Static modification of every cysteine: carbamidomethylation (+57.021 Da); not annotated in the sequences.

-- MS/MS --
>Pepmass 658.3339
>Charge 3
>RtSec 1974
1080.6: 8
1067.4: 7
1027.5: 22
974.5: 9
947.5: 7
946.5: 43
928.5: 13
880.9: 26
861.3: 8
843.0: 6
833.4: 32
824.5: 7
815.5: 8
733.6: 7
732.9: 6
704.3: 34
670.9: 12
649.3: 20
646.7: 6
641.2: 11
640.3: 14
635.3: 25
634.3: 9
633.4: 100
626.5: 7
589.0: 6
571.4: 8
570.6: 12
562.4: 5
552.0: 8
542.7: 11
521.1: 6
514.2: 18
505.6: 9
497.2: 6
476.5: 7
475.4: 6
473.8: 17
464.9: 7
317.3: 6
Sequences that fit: {"LVLDKNNMVIEAPDMDR": "99%"}
Precursor error: +2.1 ppm | Share of listed intensity explained: 68% | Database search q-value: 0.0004 | Order not fixed by the main ion series: L1-V2, D4-N7, P13-R17
Identified fragments: 317.3 = y5^2, 473.8 = y8^2, 514.2 = b9^2 or y9-H2O^2, 589.0 = y10^2, 626.5 = b11-H2O^2, 633.4 = y5, 634.3 = y5 13C, 635.3 = b11^2, 670.9 = b12^2, 704.3 = y6, 815.5 = y14-H2O^2 or y7-H2O, 824.5 = y14^2, 833.4 = y7, 880.9 = y15^2, 928.5 = b8, 946.5 = y8, 947.5 = y8 13C, 1027.5 = b9 or y9-H2O

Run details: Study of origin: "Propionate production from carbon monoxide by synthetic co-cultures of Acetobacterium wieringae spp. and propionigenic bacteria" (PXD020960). Species listed for the study: Acetobacterium wieringae and Anaerotignum neopropionicum DSM 3847. Sample conditions: strain: Acetobacterium wieringae strain JM + Anaerotignum neopropionicum DSM 3847; material: cell pellet; treatment: carbon monoxide with 20 mM acetate; medium: basal medium with 1 mM formate, 0.1 g/L yeast extract, 20 mM acetate, CO/N2/CO2 (50:30:20) headspace; time: day 15; extract: SDS lysate, in-gel trypsin digest; fraction: gel slice 2. Protease: trypsin. Spectra were acquired by CID fragmentation; the instrument was LTQ Orbitrap. Fragment tolerance: 0.5 m/z.